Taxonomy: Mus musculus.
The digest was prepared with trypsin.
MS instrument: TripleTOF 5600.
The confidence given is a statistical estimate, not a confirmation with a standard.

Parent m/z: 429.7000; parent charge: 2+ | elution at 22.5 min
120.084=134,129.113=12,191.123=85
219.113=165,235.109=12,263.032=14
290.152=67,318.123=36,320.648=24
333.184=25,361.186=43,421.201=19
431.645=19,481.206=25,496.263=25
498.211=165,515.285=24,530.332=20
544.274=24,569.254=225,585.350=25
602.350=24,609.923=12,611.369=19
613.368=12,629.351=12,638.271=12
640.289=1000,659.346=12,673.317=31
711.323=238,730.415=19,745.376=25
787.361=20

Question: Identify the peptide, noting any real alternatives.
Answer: FAAAYC(cam)R
ID confidence: 98%
Alternatives: none

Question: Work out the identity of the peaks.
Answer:
- y5, 640.289
- y6, 711.323
- y4, 569.254
- b2, 219.113
- y3, 498.211
- b3, 290.152
- b4, 361.186
- y2-NH3, 318.123
- y5 2+, 320.648
- Imm-R, 129.113
- int AY, 235.109

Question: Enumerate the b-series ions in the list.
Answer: b2, b3 and b4.

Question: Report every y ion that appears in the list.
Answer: y3, y4, y5 and y6.

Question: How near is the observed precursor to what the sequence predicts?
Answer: Using the theoretical m/z of 429.7000, one obtains an error of 0.0 ppm.

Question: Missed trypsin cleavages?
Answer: None present.